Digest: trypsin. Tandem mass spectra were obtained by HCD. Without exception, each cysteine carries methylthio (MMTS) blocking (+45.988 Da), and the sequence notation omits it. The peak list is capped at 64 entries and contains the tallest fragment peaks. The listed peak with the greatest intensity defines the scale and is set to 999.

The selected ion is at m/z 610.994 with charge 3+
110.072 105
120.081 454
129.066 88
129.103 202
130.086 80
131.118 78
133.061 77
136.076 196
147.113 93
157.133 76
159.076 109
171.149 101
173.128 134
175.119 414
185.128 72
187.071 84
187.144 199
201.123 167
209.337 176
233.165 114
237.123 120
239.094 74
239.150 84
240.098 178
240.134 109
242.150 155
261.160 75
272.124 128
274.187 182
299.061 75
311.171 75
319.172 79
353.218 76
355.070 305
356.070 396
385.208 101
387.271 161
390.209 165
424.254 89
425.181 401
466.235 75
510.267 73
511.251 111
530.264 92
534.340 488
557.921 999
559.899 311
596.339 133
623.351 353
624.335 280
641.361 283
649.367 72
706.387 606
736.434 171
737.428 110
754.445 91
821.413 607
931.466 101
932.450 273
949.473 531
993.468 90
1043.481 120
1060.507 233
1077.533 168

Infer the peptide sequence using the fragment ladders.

Taking the precursor at m/z 610.994 with its charge of 3+, we get a neutral mass of 1829.960 Da.

y ions in order from the C-terminus, measured from water plus a proton (19.018):
y1 175.119: +156.101 = R
y2 274.187: +99.068 = V
y3 387.271: +113.084 = L/I
y4 534.340: +147.069 = F
y5 649.367: +115.027 = D
y6 706.387: +57.020 = G
y7 821.413: +115.026 = perhaps D
y8 949.473: +128.060 = Q
y9 1077.533: +128.060 = Q
Interval from the last y ion to the full peptide (MH+): 753.43 = residues left unassigned

Reading the b ions from the N-terminus, with a proton (1.007) as the start:
b ion 641.361: +640.354 = residues left unassigned
b ion 754.445: +113.084 = L/I

So far the sequence reads [640.354 Da]LQQ[115.026 Da]GDFLVR, with masses in place of the unread parts. L stands for leucine or isoleucine, which have the same mass.

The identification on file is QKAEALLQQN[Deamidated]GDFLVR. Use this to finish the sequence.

- QKAEAL: calculated 640.354, observed 640.354
- N[Deamidated]: calculated 115.027, observed 115.026
Whole peptide: calculated 1829.964 Da, measured 1829.960.

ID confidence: confident
Ions assigned:
y7	821.413
y6	706.387
y8	949.473
y4	534.340
b2-H2O^2	120.081
y1	175.119
b6-H2O	623.351
b6	641.361
b6-NH3	624.335
y8-NH3	932.450
y9-NH3	1060.507
y2	274.187
b7-H2O	736.434
y9	1077.533
y3	387.271
int(LQ)	242.150
int(AEA)	272.124
int(FL-CO)	233.165
b5-NH3	511.251
b2-NH3	240.134
y8-H2O	931.466
int(AEAL)	385.208
y9-H2O^2	530.264
b7	754.445
b2-H2O	239.150
int(AL-CO)	157.133
y8-H2O^2	466.235
b3-NH3	311.171
int(FL)	261.160
b5-H2O	510.267
int(AL)	185.128
y5	649.367